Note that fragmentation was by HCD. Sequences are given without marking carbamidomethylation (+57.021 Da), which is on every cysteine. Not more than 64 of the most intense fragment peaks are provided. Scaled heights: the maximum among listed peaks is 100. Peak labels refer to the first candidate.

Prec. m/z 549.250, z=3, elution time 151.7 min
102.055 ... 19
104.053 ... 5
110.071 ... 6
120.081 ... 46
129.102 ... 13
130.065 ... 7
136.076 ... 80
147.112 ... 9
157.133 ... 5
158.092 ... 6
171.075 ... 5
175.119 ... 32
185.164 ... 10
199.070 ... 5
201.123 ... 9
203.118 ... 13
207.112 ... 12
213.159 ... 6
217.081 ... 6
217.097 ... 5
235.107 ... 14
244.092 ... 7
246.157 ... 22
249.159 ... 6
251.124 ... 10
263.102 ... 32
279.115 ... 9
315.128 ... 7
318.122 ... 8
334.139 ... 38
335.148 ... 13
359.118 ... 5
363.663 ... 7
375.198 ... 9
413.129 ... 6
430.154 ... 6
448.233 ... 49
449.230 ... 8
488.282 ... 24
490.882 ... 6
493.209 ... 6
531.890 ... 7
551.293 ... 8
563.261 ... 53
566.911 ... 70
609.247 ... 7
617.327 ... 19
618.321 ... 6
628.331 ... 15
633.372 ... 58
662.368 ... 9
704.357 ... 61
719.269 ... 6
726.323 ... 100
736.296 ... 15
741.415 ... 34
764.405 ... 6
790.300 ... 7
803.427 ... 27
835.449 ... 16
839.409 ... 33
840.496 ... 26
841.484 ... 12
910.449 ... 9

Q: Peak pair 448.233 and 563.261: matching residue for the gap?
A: Spacing 115.028 -> aspartate (D), residue mass 115.027.

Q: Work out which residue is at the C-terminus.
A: R (arginine).

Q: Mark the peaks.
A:
175.12  y1 +R
335.15  y2 +C
448.23  y3 +I
563.26  y4 +D
726.32  y5 +Y
363.66  y5++
839.41  y6 +I
910.45  y7 +A
279.12  b2 +FM
493.21  b4 +VD
736.30  b6 +NE
158.09  y1-NH3
318.12  y2-NH3
719.27  b6-NH3
790.30  b7-NH3
251.12  a2
244.09  internal-NE
315.13  internal-NEA
359.12  internal-DNE
430.15  internal-DNEA
102.06  imm E
104.05  imm M
120.08  imm F
136.08  imm Y

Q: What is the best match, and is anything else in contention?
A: FMVDNEAIYDICR
ID confidence: secure

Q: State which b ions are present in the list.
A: b2, b4 and b6.

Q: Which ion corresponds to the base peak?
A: The ion observed at m/z 726.323 is y5. It represents the last 5 residues (YDICR), charge 1+.